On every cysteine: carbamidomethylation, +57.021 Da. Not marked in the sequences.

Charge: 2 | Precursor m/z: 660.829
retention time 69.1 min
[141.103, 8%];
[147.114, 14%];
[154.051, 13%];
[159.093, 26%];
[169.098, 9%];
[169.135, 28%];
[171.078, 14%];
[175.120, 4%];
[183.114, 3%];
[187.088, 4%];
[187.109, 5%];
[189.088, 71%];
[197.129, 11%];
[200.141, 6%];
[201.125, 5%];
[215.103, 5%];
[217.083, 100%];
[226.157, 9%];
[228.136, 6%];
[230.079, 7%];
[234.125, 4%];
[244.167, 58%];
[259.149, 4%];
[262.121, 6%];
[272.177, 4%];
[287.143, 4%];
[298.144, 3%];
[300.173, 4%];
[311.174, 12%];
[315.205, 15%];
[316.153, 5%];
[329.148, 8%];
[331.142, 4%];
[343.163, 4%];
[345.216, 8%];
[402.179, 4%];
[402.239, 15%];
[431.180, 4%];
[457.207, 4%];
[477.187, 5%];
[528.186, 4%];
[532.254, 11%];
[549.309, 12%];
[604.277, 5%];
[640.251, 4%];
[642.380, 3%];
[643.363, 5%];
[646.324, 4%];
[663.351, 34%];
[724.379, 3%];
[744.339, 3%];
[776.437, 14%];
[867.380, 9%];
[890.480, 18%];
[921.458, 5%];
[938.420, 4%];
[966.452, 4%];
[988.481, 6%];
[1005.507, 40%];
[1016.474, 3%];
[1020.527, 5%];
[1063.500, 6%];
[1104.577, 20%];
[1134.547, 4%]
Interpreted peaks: 147.114: y1 +K; 244.167: y2 +P; 315.205: y3 +A; 402.239: y4 +S; 549.309: y5 +F; 663.351: y6 +N; 776.437: y7 +I; 890.480: y8 +N; 1005.507: y9 +D; 1104.577: y10 +V; 217.083: b2 +SE; 316.153: b3 +V; 431.180: b4 +D; 226.157: y2-18; 646.324: y6-17; 988.481: y9-17; 298.144: b3-18; 189.088: a2; 141.103: int(AP-28); 169.098: int(AP); 187.109: int(VD-28); 200.141: int(NI-28); 215.103: int(VD); 228.136: int(NI); 230.079: int(DN); 234.125: int(NF-28); 262.121: int(NF); 329.148: int(VDN); 343.163: int(DNI); 457.207: int(DNIN)
Best hit: SEVDNINFSAPK
Est. probability: 99%
Other contenders: none close
Calculated monoisotopic mass: 1319.6357 Da
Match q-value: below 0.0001
Source protein: Antichymotrypsin-1 (Q03383)

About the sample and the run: The sample under study is from Bombyx mori. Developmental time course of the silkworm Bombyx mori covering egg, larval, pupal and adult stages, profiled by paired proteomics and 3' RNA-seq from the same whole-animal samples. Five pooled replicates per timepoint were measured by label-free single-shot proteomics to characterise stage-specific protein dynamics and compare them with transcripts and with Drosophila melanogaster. Sample conditions: material: whole animal; time: egg, freshly laid (white); stage: egg. Digested with trypsin. Run on Orbitrap Exploris 480, fragmented with HCD.